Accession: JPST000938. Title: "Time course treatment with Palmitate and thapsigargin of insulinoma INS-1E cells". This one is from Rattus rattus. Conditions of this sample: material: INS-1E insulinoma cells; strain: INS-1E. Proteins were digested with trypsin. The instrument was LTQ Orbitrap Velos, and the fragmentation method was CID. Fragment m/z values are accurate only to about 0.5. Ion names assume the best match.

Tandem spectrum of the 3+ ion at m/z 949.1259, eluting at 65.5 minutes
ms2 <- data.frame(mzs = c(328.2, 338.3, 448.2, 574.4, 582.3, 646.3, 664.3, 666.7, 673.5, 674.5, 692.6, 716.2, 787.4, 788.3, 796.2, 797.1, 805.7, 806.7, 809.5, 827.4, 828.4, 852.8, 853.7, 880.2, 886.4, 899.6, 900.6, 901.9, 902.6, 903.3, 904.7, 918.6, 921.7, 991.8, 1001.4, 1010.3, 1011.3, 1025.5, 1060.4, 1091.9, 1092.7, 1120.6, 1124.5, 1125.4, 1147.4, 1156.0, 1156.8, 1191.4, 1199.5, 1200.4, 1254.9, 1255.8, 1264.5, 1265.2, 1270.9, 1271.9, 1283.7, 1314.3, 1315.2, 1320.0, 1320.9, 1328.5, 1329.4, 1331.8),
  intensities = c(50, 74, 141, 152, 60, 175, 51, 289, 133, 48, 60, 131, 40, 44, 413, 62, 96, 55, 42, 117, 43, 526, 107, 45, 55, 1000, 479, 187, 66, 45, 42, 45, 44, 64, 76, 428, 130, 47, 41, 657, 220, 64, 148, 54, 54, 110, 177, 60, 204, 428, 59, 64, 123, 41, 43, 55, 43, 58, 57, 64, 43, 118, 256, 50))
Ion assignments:
- 338.3: y2
- 574.4: y4
- 673.5: y5
- 899.6: y7
- 1331.8: y8
- 666.7: y8++
- 716.2: y9++
- 796.2: y10++
- 852.8: y11++
- 901.9: y12++
- 1010.3: y14++
- 1091.9: y15++
- 1156.0: y16++
- 1199.5: y17++
- 1264.5: y18++
- 1328.5: y19++
- 448.2: b3
- 664.3: b5
- 827.4: b6
- 1254.9: b18++
- 646.3: b5-H2O
- 1025.5: b8-H2O
- 1124.5: b9-H2O
- 674.5: y5 isotope
- 828.4: b6 isotope
- 900.6: y7 isotope
- 1125.4: b9-H2O isotope
First choice: (ac)-M(ox)EESEYESVLC(cam)VK(itraq8)PEVHVYR - 99%
Modifications: acetylation on the N-terminus, oxidation on M1, carbamidomethylation on C11 and an iTRAQ 8-plex tag on K13
Chemical formula: C117[13C]7H193N30[15N]O41S2
Calculated monoisotopic mass: 2844.3617 Da
Mass error: -2.0 ppm
Bonds covered: 15 of 19
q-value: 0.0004
Precursor neutral mass: 2844.356 Da